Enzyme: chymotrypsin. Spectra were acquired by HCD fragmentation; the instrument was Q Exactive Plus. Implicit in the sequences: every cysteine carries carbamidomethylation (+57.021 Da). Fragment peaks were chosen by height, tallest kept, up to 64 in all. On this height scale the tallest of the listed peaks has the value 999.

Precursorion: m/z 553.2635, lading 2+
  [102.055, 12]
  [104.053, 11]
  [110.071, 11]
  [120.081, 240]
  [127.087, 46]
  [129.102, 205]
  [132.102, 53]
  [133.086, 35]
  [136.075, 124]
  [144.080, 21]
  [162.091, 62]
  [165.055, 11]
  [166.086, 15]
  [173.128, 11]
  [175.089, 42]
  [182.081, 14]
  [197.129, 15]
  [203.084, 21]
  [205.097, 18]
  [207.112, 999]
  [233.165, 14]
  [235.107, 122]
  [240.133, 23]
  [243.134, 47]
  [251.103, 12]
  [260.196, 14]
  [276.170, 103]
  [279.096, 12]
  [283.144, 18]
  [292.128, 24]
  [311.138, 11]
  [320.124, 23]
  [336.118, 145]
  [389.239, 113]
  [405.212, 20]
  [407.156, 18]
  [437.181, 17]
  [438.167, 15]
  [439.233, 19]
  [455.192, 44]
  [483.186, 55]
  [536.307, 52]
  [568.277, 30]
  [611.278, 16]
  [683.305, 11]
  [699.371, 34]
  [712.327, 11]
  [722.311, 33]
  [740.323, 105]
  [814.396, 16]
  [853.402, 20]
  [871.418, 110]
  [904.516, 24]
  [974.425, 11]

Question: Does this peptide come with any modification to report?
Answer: No, nothing to report.

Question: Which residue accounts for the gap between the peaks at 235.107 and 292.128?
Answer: The separation is 57.021, consistent with glycine (G) at residue mass 57.021.

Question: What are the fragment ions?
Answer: 132.102: y1 | 389.239: y3 | 536.307: y4 | 699.371: y5 | 814.396: y6 | 871.418: y7 | 235.107: b2 | 292.128: b3 | 407.156: b4 | 974.425: b8 | 243.134: y2-H2O | 853.402: y7-H2O | 207.112: a2 | 205.097: FG internal | 251.103: DY-CO internal | 276.170: FK internal | 279.096: DY internal | 283.144: YF-CO internal | 311.138: YF internal | 320.124: FGD internal | 336.118: GDY internal | 405.212: FKE internal | 439.233: YFK internal | 483.186: FGDY internal | 568.277: YFKE internal | 102.055: imm. E | 120.081: imm. F | 136.075: imm. Y

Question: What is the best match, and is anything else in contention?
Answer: SFGDYFKEL - 99%

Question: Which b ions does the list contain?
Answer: b2, b3, b4 and b8.

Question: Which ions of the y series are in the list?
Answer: y1, y3, y4, y5, y6 and y7.